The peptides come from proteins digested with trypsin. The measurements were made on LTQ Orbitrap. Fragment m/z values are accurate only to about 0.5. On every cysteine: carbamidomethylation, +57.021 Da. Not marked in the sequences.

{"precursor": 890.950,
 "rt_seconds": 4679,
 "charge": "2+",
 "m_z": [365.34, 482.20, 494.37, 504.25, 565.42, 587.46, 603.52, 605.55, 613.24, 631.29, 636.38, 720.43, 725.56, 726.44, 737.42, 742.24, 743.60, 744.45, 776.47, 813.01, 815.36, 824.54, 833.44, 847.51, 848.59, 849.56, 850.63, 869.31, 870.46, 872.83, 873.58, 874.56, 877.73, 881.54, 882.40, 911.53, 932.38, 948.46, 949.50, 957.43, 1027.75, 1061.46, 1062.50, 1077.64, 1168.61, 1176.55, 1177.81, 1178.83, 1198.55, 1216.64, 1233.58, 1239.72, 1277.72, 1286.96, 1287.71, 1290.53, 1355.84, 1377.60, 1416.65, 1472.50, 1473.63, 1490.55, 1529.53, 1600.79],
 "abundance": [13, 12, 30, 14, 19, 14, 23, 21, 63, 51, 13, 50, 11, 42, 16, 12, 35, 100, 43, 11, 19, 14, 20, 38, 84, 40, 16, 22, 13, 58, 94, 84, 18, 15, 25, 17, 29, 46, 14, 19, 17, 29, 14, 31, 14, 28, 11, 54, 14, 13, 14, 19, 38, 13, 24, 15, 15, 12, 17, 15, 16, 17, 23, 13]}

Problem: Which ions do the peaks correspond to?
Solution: y3 = 365.34, y4 = 494.37, y5 = 565.42, b6 = 613.24, y6 = 636.38, y7-17 = 720.43, y7 = 737.42, b7 = 742.24, y8 = 824.54, y16^2+ = 833.44, y9 = 911.53, b9 = 957.43, y11 = 1168.61, b12-18 = 1198.55, b12 = 1216.64, y12 = 1239.72, b13 = 1287.71, b14 = 1416.65, b15 = 1529.53, b16 = 1600.79

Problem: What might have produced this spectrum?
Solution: DLAELAEQSSTAAELAR(+6)
Certainty: very strong, 99%

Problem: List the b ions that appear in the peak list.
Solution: b6, b7, b9, b12, b13, b14, b15 and b16.

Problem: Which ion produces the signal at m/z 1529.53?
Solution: Peak at m/z 1529.53, assigned b15: the first 15 residues (DLAELAEQSSTAAEL), charge 1+.